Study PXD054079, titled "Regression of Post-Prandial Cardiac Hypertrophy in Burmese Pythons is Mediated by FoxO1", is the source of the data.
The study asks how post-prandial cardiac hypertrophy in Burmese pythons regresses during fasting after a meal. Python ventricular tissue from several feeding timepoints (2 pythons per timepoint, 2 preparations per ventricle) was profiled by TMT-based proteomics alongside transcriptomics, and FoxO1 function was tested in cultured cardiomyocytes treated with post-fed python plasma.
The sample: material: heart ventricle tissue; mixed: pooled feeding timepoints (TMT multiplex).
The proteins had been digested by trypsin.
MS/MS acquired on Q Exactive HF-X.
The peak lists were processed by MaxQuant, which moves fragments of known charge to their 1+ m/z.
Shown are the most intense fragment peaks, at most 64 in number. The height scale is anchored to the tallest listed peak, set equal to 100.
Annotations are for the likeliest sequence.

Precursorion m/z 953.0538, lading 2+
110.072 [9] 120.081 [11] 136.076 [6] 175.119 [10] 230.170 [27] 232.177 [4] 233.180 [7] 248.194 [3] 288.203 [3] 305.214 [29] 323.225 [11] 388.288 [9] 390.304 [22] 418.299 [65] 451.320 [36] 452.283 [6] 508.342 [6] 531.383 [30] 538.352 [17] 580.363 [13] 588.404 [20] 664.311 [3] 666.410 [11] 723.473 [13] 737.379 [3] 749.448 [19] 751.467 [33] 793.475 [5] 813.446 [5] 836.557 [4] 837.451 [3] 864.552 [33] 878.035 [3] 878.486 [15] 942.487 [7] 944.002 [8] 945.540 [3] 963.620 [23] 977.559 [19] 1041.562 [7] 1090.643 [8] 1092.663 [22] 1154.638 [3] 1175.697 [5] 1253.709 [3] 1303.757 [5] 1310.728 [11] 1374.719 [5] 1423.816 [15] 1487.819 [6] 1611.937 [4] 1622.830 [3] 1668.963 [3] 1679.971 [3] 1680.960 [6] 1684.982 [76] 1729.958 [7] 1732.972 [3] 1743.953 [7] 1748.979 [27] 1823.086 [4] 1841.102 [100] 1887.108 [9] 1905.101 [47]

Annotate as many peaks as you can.
451.32 y1 +K(tmtpro), 538.35 y2 +S, 666.41 y3 +Q, 813.45 y4 +M(ox), 942.49 y5 +E, 1041.56 y6 +V, 1154.64 y7 +I, 1374.72 y9 +GY, 1487.82 y10 +L, 418.30 b1 +(tmtpro)-I, 531.38 b2 +L, 588.40 b3 +G, 751.47 b4 +Y, 864.55 b5 +I, 963.62 b6 +V, 1092.66 b7 +E, 749.45 y4-CH4SO, 878.49 y5-CH4SO, 977.56 y6-CH4SO, 1090.64 y7-CH4SO, 1253.71 y8-CH4SO, 1310.73 y9-CH4SO, 1423.82 y10-CH4SO, 1175.70 b8-CH4SO, 1303.76 b9-CH4SO, 390.30 a1, 723.47 a4, 836.56 a5, 1905.10 precursor, 136.08 immonium Y, 305.21 tag ion

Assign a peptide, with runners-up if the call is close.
{"(tmtpro)-ILGYIVEM(ox)QSK(tmtpro)": "99%"}

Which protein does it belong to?
Titin (TTN, A0A9F5I8Y1), residues 21374 to 21384.

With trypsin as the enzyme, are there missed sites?
The peptide contains none.

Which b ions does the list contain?
b1, b2, b3, b4, b5, b6 and b7.